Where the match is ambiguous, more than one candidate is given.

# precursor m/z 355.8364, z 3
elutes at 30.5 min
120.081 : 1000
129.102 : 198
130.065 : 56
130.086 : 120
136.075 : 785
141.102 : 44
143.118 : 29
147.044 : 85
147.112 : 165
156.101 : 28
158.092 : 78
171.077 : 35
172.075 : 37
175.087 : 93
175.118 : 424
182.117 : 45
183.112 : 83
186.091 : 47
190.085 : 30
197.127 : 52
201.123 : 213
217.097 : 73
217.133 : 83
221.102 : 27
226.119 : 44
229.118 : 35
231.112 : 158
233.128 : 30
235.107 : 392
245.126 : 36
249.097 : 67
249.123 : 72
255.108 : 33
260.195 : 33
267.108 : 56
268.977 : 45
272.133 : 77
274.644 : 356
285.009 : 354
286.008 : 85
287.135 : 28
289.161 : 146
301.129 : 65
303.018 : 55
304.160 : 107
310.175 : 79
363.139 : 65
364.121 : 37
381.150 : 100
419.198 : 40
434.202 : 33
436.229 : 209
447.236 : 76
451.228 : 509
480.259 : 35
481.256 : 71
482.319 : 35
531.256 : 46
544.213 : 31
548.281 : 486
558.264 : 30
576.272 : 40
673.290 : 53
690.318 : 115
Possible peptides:
- LDFNEHYK [0.99]
PTMs: none | Chemical formula: C49H68N12O15 | Monoisotopic mass: 1064.4927 Da | Cleavages seen: 6 of 7 | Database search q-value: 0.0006 | From protein: Gamma-tubulin complex component 3 (Tubgcp3, P58854) | Organism: Mus musculus | Precursor neutral mass: 1064.487 Da
Labelled peaks:
imm(F): 120.08
y1-H2O: 129.10
y1-NH3: 130.09
imm(Y): 136.08
y1: 147.11
a2: 201.12
b2: 229.12
y2: 310.18
int(NEH-H2O): 363.14
int(NEH): 381.15
y6(2+): 419.20
y3: 447.24
int(NEHY): 544.21
y4-H2O: 558.26
y4: 576.27
y5-NH3: 673.29
y5: 690.32

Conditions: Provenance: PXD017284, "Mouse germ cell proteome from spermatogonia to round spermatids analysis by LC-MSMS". This sample is of Mus musculus origin. Conditions of this sample: material: male germ cells; fraction: fraction 1. Proteins were cut into peptides with trypsin. Instrument and fragmentation method: Q Exactive HF, HCD.